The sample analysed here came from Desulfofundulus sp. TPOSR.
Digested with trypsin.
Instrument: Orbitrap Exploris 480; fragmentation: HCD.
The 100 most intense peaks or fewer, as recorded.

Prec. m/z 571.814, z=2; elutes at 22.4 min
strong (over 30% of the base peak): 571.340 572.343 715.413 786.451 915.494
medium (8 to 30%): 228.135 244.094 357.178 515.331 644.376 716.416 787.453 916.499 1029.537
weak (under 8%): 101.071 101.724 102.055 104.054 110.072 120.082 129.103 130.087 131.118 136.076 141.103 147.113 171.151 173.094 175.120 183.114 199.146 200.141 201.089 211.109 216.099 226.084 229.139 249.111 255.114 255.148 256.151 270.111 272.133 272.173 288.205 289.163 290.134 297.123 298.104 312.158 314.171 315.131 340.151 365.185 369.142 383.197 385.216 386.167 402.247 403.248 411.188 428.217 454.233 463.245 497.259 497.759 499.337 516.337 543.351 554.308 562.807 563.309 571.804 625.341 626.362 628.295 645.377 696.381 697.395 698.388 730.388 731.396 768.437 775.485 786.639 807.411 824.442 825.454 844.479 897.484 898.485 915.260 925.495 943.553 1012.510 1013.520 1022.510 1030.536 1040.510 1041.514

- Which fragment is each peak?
  - y1 +R, 175.12
- y2 +N, 289.16
- y3 +I, 402.25
- y4 +L, 515.33
- y5 +E, 644.38
- y6 +A, 715.41
- y7 +A, 786.45
- y8 +E, 915.49
- y9 +N, 1029.54
- b2 +IN, 228.14
- b3 +E, 357.18
- b4 +A, 428.22
- b6 +AE, 628.30
- y2-NH3, 272.13
- y5-H2O, 626.36
- y6-H2O, 697.40
- y6-NH3, 698.39
- y7-H2O, 768.44
- y8-H2O, 897.48
- y9-NH3, 1012.51
- b2-NH3, 211.11
- b3-NH3, 340.15
- b4-NH3, 411.19
- a2, 200.14
- prec-H2O(2+), 562.81
- int. EA-CO, 173.09
- int. EA, 201.09
- int. NE-CO, 216.10
- int. NE-H2O, 226.08
- int. NE, 244.09
- int. NEA-H2O, 297.12
- int. AEL, 314.17
- int. NEA, 315.13
- int. NEAA, 386.17
- E immonium, 102.06
- b2+i, 229.14
- y3+i, 403.25
- y4+i, 516.34
- prec-H2O(2+)+i, 563.31
- y5+i, 645.38
- y6+i, 716.42
- y7+i, 787.45
- y8-H2O+i, 898.49
- y8+i, 916.50
- y9-NH3+i, 1013.52
- y9+i, 1030.54

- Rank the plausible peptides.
  INEAAELINR (99%)